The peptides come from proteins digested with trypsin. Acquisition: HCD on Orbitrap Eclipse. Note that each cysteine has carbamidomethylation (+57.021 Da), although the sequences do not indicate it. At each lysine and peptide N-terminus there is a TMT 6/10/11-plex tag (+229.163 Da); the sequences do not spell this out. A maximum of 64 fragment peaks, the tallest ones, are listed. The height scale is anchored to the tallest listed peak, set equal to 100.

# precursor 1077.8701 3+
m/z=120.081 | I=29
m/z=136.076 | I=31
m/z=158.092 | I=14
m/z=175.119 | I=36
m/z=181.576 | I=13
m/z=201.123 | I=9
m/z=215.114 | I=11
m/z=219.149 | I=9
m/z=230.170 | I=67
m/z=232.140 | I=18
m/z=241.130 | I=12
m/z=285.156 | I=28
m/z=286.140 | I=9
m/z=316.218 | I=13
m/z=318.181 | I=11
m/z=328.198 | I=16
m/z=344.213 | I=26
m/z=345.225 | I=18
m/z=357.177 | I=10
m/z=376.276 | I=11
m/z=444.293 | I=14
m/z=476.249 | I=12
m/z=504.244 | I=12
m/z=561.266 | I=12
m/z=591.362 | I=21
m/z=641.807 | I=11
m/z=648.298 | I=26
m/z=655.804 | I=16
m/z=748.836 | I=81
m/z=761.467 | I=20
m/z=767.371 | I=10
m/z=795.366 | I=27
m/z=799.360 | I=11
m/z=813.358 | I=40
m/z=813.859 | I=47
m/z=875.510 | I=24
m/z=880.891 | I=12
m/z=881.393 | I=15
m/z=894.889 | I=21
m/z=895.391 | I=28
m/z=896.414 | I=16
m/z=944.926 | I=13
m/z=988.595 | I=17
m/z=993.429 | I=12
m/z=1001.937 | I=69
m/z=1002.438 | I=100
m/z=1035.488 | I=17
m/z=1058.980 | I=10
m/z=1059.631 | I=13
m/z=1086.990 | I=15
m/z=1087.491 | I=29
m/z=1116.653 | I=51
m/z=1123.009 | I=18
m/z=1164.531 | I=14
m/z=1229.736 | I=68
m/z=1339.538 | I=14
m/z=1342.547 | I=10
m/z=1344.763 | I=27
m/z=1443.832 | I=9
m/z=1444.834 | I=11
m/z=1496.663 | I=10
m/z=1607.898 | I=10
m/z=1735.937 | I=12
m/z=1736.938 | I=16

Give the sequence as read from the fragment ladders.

The precursor sits at m/z 1077.8701 with charge 3+, so the neutral mass is 3230.588 Da.

y-ion ladder, read starting at the C-terminus, from H2O plus a proton (19.018):
y1 175.119: +156.101 = R
y2 232.140: +57.021 = G
y3 345.225: +113.085 = L/I
y4 444.293: +99.068 = V
y5 591.362: +147.069 = F
y7 761.467: +170.105 = perhaps A + V, or G + L/I (order unknown)
y8 875.510: +114.043 = N
y9 988.595: +113.085 = L/I
y10 1059.631: +71.036 = A
y11 1116.653: +57.022 = G
y12 1229.736: +113.083 = L/I
y13 1344.763: +115.027 = D
y14 1443.832: +99.069 = V
y16 1735.937: +292.105 = perhaps E + Y (order unknown)
Difference between MH+ and the last y ion: 1495.66 = an unassigned stretch

The b-ion series, read from the N-terminus, with a start of 1.007 (one proton):
b1 344.213: +343.206 = N with the terminal +229.16
b2 504.244: +160.031 = C(+57.02)
b3 561.266: +57.022 = G
b4 648.298: +87.032 = S
b5 795.366: +147.068 = F
b6 896.414: +101.048 = T
b(n) 1496.663: +600.249 = an unassigned stretch

Result: NCGSFT[600.249 Da][292.105 Da]VDLGALN[170.105 Da]FVLGR, incomplete where a mass is shown. Read L as L or I.

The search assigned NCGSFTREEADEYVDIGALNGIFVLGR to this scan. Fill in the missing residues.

REEAD accounts for the 600.249 gap (calc. 600.250).
EY accounts for the 292.105 gap (calc. 292.106).
GI accounts for the 170.105 gap (calc. 170.106).
Whole peptide: calculated 3230.587 Da, measured 3230.588.

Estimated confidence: 0.99
Matched peaks: 120.081 (Imm-F); 136.076 (Imm-Y); 158.092 (y1-NH3); 175.119 (y1); 215.114 (y2-NH3); 230.170 (cleaved tag); 232.140 (y2); 285.156 (int. LNG); 286.140 (int. DIG); 316.218 (a1); 318.181 (int. GIF); 328.198 (y3-NH3); 344.213 (b1); 345.225 (y3); 357.177 (int. DIGA); 444.293 (y4); 476.249 (a2); 504.244 (b2); 561.266 (b3); 591.362 (y5); 648.298 (b4); 655.804 (b9 2+); 748.836 (b11 2+); 761.467 (y7); 767.371 (a5); 795.366 (b5); 813.358 (b12 2+); 813.859 (b12 2+ isotope); 875.510 (y8); 894.889 (b13 2+); 895.391 (b13 2+ isotope); 896.414 (b6); 988.595 (y9); 993.429 (b15-NH3 2+); 1001.937 (b15 2+); 1002.438 (b15 2+ isotope); 1035.488 (b7-NH3); 1059.631 (y10); 1086.990 (b17 2+); 1087.491 (b17 2+ isotope); 1116.653 (y11); 1164.531 (b8-NH3); 1229.736 (y12); 1344.763 (y13); 1443.832 (y14); 1444.834 (y14 isotope); 1496.663 (b11); 1735.937 (y16); 1736.938 (y16 isotope)